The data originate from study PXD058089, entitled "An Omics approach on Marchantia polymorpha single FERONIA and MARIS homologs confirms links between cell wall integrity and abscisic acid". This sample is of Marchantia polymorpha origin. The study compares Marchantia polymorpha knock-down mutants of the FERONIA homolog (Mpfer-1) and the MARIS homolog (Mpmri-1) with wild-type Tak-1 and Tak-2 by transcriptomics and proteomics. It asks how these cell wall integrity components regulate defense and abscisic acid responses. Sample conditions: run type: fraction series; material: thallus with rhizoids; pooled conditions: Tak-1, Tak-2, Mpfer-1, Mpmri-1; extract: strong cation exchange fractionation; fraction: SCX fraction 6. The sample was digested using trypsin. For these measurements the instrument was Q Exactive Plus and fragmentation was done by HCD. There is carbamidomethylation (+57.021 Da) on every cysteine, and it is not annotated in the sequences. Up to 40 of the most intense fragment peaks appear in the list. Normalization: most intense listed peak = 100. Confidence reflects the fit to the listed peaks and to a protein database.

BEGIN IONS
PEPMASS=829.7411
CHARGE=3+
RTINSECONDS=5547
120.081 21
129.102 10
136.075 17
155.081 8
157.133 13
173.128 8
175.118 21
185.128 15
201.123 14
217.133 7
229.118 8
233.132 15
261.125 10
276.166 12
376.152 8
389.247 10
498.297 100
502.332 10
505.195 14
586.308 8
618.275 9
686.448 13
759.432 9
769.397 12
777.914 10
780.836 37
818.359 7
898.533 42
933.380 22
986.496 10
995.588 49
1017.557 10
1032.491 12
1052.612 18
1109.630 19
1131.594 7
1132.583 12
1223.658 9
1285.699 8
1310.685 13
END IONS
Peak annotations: [(175.118, "y1 +R"), (276.166, "y2 +T"), (389.247, "y3 +L"), (502.332, "y4 +L"), (686.448, "y6 +AI"), (898.533, "y8 +PD"), (995.588, "y9 +P"), (498.297, "y9^2+"), (1052.612, "y10 +G"), (1109.630, "y11 +G"), (1223.658, "y12 +N"), (1310.685, "y13 +S"), (777.914, "y15^2+ +PF"), (261.125, "b2 +M(ox)L"), (376.152, "b3 +D"), (505.195, "b4 +E"), (618.275, "b5 +L"), (818.359, "b7 +EA"), (933.380, "b8 +D"), (769.397, "y15-17^2+"), (233.132, "a2"), (155.081, "int GP"), (157.133, "int AI-28"), (185.128, "int AI"), (201.123, "int LD-28"), (229.118, "int LD"), (120.081, "F immonium")]
Proposed sequence: M(ox)LDELEADPFSNGGPPDAILLTR
Chance of being right: 0.99
Modified residues: oxidation on M1 | Formula: C108H171N27O38S | Calculated mass: 2486.1999 Da | Mass error: +0.6 ppm | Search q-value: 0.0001 | Organism: Marchantia polymorpha | Residues the ladder does not order: M1-L2, E6-A7, P9-F10, P16-D17, A18-I19